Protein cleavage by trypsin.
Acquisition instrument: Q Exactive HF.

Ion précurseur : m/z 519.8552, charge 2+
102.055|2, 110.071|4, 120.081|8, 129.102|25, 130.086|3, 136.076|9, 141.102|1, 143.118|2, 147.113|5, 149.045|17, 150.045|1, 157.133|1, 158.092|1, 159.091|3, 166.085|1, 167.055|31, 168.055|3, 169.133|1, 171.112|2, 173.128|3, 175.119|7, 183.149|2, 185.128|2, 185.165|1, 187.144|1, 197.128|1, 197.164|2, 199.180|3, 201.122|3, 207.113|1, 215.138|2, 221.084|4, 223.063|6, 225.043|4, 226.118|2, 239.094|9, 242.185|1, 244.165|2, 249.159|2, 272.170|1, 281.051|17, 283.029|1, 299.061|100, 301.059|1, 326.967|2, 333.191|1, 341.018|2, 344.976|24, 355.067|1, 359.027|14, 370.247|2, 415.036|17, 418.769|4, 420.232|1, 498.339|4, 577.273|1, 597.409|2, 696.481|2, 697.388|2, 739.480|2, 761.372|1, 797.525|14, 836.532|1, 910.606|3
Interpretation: KITVVPILR (probable)
Modified residues: none
Chemical formula: C49H91N13O11
Error: -0.2 ppm
Matched intensity: 9%
Backbone bonds with an ion: 6 of 8
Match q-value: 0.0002
Measured neutral mass: 1037.696 Da
Marked peaks: 158.092: y1-NH3+; 175.119: y1+; 242.185: b2+; 498.339: y4+; 597.409: y5+; 696.481: y6+; 797.525: y7+; 910.606: y8+